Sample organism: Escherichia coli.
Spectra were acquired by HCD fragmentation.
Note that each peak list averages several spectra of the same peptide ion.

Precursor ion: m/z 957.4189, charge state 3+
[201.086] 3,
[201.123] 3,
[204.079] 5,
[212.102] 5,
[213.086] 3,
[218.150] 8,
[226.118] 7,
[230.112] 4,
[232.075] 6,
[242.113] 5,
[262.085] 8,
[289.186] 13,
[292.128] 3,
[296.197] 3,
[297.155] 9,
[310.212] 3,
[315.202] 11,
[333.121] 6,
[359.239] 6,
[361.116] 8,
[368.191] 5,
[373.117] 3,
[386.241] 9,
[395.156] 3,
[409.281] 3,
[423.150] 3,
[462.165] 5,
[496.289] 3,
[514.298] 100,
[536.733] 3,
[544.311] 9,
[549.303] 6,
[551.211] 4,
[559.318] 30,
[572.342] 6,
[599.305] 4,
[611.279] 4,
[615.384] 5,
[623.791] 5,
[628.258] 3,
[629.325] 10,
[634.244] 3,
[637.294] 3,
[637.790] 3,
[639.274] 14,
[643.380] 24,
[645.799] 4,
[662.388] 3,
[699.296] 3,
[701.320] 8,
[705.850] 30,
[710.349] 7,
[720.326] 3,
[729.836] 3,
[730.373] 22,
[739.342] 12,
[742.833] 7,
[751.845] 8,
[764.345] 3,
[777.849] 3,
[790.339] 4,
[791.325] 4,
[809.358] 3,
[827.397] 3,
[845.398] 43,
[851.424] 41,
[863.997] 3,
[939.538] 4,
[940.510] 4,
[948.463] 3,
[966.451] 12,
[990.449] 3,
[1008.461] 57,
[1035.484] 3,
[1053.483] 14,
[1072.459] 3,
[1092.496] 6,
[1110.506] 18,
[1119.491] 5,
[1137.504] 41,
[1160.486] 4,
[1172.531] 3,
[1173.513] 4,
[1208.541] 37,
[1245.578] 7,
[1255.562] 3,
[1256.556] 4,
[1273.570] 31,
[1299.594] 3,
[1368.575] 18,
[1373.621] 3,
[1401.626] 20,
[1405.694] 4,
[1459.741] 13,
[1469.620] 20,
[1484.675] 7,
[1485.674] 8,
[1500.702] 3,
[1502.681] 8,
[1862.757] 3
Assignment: LDDTGHVIN(+0.98)SGYQTC(+57.02)AEYDTDPQAAK - 99%
Share of listed intensity explained: 71% | Bond coverage: 17 of 25 | Protein: Osmotically-inducible putative lipoprotein OsmE (osmE, P0ADB1) | Protein's organism: Escherichia coli
Annotation: int AE = 201.086 | a2 = 201.123 | int C(+57.02)A-CO = 204.079 | int QT-H2O = 212.102 | int DP = 213.086 | y2 = 218.150 | int PQ = 226.118 | int QT = 230.112 | int C(+57.02)A = 232.075 | int TC(+57.02) = 262.085 | y3 = 289.186 | int YQ = 292.128 | int PQA = 297.155 | int TC(+57.02)A = 333.121 | int C(+57.02)AE = 361.116 | int PQAA = 368.191 | int N(+0.98)SGY = 423.150 | int TC(+57.02)AE = 462.165 | y5 = 514.298 | a6 = 611.279 | y6 = 629.325 | b12++ = 637.294 | b12++ 13C = 637.790 | b6 = 639.274 | b13++ = 701.320 | b7-H2O = 720.326 | y7 = 730.373 | b14-H2O++ = 742.833 | b14++ = 751.845 | y14-H2O++ = 790.339 | y8 = 845.398 | b8 = 851.424 | b9 = 966.451 | y9-H2O = 990.449 | y9 = 1008.461 | b10 = 1053.483 | b11-H2O = 1092.496 | b11 = 1110.506 | y10-H2O = 1119.491 | y10 = 1137.504 | y11 = 1208.541 | a12 = 1245.578 | b12-H2O = 1255.562 | b12-H2O 13C = 1256.556 | b12 = 1273.570 | y12 = 1368.575 | a13 = 1373.621 | b13 = 1401.626 | y13 = 1469.620 | b14-H2O = 1484.675 | b14-H2O 13C = 1485.674 | b14 = 1502.681